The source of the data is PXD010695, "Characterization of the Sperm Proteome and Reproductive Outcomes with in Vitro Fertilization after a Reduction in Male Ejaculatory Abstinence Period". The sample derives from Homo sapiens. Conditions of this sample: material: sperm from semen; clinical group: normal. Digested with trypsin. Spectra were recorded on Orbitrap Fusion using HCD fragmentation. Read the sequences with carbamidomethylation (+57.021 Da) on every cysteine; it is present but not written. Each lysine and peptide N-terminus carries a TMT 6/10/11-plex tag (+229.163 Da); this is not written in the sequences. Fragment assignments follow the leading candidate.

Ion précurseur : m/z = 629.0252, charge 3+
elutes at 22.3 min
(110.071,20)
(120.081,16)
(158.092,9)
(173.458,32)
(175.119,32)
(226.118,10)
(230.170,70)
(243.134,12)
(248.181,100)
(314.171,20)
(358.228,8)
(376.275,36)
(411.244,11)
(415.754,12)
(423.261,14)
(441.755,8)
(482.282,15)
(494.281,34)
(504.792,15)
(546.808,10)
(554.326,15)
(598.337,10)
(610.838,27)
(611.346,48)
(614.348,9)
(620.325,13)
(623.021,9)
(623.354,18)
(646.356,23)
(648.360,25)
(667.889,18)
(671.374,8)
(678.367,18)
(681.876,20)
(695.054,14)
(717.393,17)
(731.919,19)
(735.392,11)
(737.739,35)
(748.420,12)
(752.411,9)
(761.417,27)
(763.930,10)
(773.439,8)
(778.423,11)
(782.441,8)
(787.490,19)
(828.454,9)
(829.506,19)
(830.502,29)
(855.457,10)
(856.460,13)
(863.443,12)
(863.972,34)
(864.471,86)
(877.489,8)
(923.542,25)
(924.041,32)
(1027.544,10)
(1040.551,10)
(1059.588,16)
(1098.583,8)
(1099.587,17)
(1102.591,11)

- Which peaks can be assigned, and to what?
  y1: 175.12
y6: 778.42
y7: 877.49
y8: 1040.55
y10++: 763.93
b3++: 423.26
b4++: 504.79
b5++: 554.33
b6++: 611.35
b7++: 667.89
b8++: 731.92
b9++: 782.44
y1-NH3: 158.09
b9-H2O++: 773.44
parent-H2O+++: 623.02
parent-NH3+++: 623.35
Imm-F: 120.08
tag ion: 230.17

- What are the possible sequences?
  EKEYVNIQTFR
Confidence: very strong